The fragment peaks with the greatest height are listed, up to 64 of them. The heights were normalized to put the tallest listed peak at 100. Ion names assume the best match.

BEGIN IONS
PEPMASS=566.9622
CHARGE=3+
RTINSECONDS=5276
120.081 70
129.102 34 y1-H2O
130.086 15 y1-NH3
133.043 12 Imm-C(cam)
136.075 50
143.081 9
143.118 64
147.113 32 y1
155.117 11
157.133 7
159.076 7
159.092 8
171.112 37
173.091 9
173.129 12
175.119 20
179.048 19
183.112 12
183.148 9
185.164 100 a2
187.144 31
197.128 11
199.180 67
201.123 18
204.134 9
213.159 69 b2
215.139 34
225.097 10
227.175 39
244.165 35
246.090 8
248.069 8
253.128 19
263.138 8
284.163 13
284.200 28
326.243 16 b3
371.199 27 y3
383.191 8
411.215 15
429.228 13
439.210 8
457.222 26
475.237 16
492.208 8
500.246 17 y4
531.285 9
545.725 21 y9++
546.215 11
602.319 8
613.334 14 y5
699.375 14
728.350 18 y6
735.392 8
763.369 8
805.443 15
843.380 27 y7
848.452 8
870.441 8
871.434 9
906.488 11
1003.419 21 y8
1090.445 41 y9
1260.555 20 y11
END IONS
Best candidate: VLLLGLSC[Carbamidomethyl]DDLESHK [0.99]
Mods: carbamidomethylation on C8
Formula: C73H123N19O25S
Calculated monoisotopic mass: 1697.8658 Da
Matched intensity: 35%
Backbone bonds with an ion: 11 of 14
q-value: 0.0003
Observed mass: 1697.865 Da
Residues whose order the peaks leave open: V1-L2, G5-L6, S13-H14

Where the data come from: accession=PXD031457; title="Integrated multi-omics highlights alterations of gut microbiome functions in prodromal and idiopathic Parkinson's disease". Sample conditions: organism: human gut metagenome; material: feces. The proteins underwent trypsin digestion. Spectra from Q Exactive HF.